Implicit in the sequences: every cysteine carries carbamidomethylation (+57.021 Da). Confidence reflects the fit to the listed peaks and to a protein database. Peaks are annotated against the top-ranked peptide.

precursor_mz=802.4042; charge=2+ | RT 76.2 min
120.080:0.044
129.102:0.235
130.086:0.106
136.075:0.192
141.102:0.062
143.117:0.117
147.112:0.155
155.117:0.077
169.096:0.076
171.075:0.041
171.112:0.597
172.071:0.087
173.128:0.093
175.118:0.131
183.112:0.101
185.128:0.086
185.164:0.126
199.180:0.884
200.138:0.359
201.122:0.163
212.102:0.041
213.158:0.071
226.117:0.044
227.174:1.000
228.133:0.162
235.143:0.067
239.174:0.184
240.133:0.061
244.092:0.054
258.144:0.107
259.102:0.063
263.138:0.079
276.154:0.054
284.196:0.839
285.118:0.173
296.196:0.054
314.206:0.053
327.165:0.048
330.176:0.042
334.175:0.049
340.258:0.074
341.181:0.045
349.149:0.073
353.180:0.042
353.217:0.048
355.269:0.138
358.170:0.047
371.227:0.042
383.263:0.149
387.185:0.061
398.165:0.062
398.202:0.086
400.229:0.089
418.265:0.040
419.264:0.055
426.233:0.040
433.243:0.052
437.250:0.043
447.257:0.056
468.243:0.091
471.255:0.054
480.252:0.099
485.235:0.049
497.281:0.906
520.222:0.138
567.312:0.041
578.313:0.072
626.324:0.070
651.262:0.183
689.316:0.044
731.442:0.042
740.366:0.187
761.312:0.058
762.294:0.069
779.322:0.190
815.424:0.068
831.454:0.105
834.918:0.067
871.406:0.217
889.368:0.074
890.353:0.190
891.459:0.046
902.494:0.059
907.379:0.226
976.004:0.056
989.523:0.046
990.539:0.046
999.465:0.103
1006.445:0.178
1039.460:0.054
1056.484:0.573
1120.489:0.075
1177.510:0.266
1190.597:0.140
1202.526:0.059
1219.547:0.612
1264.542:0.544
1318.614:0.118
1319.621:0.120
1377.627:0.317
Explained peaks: 147.112: y1 | 276.154: y2 | 520.222: y4 | 651.262: y5 | 779.322: y6 | 907.379: y7 | 1006.445: y8 | 1120.489: y9 | 1177.510: y10 | 1264.542: y11 | 1377.627: y12 | 689.316: y12^2+ | 227.174: b2 | 340.258: b3 | 129.102: y1-H2O | 130.086: y1-NH3 | 258.144: y2-H2O | 387.185: y3-H2O | 761.312: y6-H2O | 762.294: y6-NH3 | 889.368: y7-H2O | 890.353: y7-NH3 | 199.180: a2 | 259.102: internal SGN | 296.196: internal LLS-H2O | 314.206: internal LLS | 358.170: internal SGNV | 371.227: internal LLSG
Suggested sequence: LLLSGNVQQMDEEK (prob. 99%)
PTMs: none; Chemical formula: C67H114N18O25S; Calculated monoisotopic mass: 1602.7923 Da; Intensity explained: 37%; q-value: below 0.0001; Precursor neutral mass: 1602.794 Da

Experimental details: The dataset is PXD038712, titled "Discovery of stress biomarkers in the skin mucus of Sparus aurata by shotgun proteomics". Material from Sparus aurata was analysed. Sample conditions: material: skin mucus; treatment: hypoxia. The digestion used trypsin. Instrument = Q Exactive.